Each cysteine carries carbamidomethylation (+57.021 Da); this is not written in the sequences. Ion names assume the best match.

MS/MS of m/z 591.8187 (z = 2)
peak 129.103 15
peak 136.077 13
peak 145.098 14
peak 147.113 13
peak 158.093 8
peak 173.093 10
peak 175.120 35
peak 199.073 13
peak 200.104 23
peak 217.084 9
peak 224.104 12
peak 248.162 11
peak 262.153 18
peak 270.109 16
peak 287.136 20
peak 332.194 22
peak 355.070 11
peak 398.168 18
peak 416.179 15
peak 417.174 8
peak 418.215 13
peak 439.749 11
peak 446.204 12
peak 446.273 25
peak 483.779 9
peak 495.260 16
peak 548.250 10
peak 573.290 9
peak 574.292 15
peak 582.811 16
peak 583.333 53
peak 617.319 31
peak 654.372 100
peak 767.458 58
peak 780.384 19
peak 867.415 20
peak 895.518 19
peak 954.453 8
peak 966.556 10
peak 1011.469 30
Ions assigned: 175.120 y1 +R | 446.273 y4 +TVA | 583.333 y5 +H | 654.372 y6 +A | 767.458 y7 +I | 895.518 y8 +Q | 966.556 y9 +A | 483.779 y9^2 | 217.084 b2 +ES | 416.179 b4 +AQ | 158.093 y1-17 | 439.749 y8-17^2 | 199.073 b2-18 | 270.109 b3-18 | 398.168 b4-18 | 582.811 prec-18^2 | 200.104 int(AQ) | 287.136 int(SAQ)
Best hit: ESAQIAHTVAR, probability 0.99
Modifications: none; Calculated monoisotopic mass: 1181.6153 Da; Share of listed intensity explained: 58%; Bond coverage: 7 of 10; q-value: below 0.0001; Precursor neutral mass: 1181.623 Da

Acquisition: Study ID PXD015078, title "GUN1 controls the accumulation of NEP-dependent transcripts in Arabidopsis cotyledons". In terms of species, the sample is from Arabidopsis thaliana. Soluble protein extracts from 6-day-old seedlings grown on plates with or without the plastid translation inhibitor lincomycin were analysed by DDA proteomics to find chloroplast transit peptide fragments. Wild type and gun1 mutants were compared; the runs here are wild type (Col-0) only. Experimental condition: strain: Col-0; genotype: wild type; material: seedlings (cotyledons); treatment: lincomycin; time: 6 days after sowing; extract: soluble protein fraction. The proteins were cleaved with trypsin. MS/MS acquired on Q Exactive.